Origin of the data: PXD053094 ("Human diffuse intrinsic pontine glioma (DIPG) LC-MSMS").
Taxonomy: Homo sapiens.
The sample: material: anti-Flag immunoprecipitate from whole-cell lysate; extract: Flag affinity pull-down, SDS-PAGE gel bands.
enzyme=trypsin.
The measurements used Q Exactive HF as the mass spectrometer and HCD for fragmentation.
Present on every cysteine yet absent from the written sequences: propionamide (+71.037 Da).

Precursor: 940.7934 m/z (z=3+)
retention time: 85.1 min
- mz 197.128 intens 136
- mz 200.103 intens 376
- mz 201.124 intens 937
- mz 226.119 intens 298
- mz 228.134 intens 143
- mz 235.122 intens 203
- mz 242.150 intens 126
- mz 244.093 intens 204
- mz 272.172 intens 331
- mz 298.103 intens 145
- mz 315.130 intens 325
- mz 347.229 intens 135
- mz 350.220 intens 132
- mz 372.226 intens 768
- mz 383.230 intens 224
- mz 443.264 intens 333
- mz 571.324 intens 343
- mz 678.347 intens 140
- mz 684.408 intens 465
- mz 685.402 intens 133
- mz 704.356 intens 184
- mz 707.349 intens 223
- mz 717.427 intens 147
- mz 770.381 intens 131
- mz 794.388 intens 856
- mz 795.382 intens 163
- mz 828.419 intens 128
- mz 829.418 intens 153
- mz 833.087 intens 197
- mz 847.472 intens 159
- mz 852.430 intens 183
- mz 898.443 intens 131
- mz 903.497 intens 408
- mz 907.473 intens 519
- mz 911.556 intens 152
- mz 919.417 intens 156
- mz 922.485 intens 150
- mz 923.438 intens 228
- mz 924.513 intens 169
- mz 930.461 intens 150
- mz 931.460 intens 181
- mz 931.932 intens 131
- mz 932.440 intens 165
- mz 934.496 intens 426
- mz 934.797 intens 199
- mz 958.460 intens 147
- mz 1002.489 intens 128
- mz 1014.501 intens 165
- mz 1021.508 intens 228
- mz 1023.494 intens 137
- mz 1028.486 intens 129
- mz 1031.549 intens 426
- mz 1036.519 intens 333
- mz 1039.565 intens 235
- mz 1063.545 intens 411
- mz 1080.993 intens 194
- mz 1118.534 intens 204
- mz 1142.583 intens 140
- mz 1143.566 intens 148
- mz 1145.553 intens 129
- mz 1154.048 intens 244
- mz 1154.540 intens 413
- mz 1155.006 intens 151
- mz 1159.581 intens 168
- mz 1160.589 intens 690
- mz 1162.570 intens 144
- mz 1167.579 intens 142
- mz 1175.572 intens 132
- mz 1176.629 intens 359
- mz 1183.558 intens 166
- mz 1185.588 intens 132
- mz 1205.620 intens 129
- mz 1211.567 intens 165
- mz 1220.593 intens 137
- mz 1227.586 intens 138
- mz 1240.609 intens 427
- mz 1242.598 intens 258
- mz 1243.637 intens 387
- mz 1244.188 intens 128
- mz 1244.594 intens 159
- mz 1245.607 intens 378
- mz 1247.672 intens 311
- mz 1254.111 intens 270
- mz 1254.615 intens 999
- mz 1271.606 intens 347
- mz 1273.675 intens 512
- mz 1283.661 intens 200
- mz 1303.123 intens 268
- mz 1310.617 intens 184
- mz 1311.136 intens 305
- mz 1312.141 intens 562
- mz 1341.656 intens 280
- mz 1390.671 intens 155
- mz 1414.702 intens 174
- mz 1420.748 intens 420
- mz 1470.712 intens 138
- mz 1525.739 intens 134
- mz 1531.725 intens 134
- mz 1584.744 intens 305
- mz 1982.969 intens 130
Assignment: TVLSLFDEEEDKMEDQNIIQAPQK
Confidence: high, 90%
Next best: -
Mods: none; Molecular formula: C121H194N30O45S; Share of listed intensity explained: 17%; Bond coverage: 9 of 23; Order taken from the database: T1-V2, L3-E8, D11-K12, E14-I18, P22-K24
Fragment ions:
- 201.124: b2
- 372.226: y3
- 383.230: b4-H2O
- 443.264: y4
- 571.324: y5
- 684.408: y6
- 829.418: y14^2
- 934.797: p-H2O^3
- 958.460: y16^2
- 1145.553: b10-H2O
- 1283.661: y11
- 1310.617: y22^2
- 1414.702: y12